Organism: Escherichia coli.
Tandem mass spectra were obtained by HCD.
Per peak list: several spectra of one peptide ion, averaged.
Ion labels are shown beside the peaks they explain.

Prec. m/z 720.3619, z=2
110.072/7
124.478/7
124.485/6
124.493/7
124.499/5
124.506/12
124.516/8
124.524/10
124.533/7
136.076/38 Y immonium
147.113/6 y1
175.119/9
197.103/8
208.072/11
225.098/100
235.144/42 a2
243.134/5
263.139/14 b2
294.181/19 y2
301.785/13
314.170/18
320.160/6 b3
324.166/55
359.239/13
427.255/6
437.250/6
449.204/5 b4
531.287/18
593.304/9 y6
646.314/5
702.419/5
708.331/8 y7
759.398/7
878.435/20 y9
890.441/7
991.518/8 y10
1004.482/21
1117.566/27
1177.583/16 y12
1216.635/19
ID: YVGEIGLDGGQGFK - 99%
Modified residues: none
Formula: C65H98N16O21
Calculated monoisotopic mass: 1438.7092 Da
Explained intensity: 31%